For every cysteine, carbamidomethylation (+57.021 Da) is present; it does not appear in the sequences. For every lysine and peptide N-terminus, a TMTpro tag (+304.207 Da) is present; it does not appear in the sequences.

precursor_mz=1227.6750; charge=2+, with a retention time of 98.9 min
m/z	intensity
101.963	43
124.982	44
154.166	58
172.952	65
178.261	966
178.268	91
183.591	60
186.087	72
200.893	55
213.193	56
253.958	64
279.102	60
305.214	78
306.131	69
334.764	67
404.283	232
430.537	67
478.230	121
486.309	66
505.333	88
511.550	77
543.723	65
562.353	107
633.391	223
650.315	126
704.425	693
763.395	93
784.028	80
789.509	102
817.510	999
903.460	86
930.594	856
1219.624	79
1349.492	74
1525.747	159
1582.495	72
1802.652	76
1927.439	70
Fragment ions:
y3 +ASE 306.131
b1 +V 404.283
b2 +T 505.333
b3 +G 562.353
b4 +A 633.391
b5 +A 704.425
b6 +L 817.510
b7 +I 930.594
int GQ 186.087
int PPPGE 478.230
tag ion 305.214
Top candidate: VTGAALIPPPGETALASLGQASE, probability 90%
Modifications: only the fixed ones | Molecular formula: C102[13C]7H181N25[15N]2O36 | Calculated monoisotopic mass: 2453.3338 Da | Intensity explained: 55% | Bonds covered: 8 of 22 | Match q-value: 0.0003

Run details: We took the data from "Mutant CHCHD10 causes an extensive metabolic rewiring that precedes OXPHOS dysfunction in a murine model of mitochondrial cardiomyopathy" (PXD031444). Sampled organism(s): Mus musculus. enzyme=trypsin. Spectra were recorded on Orbitrap Fusion Lumos using HCD fragmentation.